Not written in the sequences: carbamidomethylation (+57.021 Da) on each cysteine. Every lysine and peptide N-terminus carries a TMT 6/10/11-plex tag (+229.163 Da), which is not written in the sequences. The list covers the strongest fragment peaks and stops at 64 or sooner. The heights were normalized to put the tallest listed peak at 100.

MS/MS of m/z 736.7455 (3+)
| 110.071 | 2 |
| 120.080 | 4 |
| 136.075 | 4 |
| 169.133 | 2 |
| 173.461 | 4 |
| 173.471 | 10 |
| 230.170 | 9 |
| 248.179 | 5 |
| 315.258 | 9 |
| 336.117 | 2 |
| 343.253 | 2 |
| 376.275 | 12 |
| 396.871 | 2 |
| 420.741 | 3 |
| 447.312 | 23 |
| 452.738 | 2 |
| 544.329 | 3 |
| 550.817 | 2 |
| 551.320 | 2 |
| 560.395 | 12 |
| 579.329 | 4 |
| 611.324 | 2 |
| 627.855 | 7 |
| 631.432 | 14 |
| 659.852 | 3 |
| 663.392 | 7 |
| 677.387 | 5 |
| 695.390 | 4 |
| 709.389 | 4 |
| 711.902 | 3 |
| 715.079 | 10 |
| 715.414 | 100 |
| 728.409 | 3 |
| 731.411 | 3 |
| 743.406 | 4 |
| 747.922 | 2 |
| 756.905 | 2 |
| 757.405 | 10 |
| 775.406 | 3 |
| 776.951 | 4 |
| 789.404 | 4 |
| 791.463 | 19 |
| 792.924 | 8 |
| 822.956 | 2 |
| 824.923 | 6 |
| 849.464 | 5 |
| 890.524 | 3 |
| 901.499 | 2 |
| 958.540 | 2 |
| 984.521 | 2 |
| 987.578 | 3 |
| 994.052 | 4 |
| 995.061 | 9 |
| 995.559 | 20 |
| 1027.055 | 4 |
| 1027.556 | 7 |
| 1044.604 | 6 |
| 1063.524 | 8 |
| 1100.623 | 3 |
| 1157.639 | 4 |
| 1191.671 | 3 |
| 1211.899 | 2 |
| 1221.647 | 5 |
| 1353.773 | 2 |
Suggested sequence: IM(+15.99)REEIFGPVCAIAK
Certainty: secure
Close rivals: nothing close
Modified residues: oxidation on M2
Monoisotopic mass: 2207.2212 Da
Error: -3.0 ppm
Explained intensity: 57%
Backbone bonds with an ion: 11 of 14
Protein match: aldehyde dehydrogenase (NAD(+)) (CTHT_0006570, G0RYG1)
Residues: 485-499
Precursor neutral mass: 2207.215 Da
Fragment assignments: {"376.275": "y1+", "447.312": "y2+", "560.395": "y3+", "631.432": "y4+", "791.463": "y5+", "890.524": "y6+", "987.578": "y7+", "1044.604": "y8+", "1191.671": "y9+", "343.253": "b1+", "452.738": "b5++", "1221.647": "b8+", "611.324": "b8++", "659.852": "b9++", "709.389": "b10++", "789.404": "b11++", "824.923": "b12++", "1100.623": "b7-CH4SO+", "1353.773": "b10-CH4SO+", "315.258": "a1+", "715.414": "p-CH4SO+++", "120.080": "imm(F)", "230.170": "tag ion"}

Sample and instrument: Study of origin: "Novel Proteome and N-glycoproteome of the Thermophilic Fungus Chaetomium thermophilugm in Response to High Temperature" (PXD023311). The sample is from Thermochaetoides thermophila. Digestion enzyme: trypsin. The peptide ions were fragmented by HCD; the mass spectrometer was Q Exactive Plus.